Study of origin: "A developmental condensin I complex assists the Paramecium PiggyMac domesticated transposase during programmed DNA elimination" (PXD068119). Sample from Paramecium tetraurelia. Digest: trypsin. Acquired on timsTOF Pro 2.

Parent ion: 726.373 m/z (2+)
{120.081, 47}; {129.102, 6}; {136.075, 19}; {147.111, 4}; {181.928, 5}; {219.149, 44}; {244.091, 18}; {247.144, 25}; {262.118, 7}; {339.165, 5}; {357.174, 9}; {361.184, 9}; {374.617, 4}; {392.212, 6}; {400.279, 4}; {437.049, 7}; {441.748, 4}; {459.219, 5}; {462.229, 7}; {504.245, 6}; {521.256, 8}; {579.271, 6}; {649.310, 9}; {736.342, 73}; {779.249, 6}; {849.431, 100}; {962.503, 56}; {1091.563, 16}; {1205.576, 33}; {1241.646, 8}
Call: VFNELLSQESSAK
Probability correct: 99%
Theoretical neutral mass: 1450.7304 Da
Explained intensity: 86%
Bonds covered: 9 of 12
Measured neutral mass: 1450.731 Da
Marked peaks:
ion	m/z
y1 +K	147.111
y4 +SSA	392.212
y5 +E	521.256
y6 +Q	649.310
y7 +S	736.342
y8 +L	849.431
y9 +L	962.503
y10 +E	1091.563
y11 +N	1205.576
b2 +VF	247.144
b3 +N	361.184
y1-H2O	129.102
a2	219.149
int(NE)	244.091
int(FN)	262.118
int(NEL-H2O)	339.165
int(NEL)	357.174
int(FNEL)	504.245
F immonium	120.081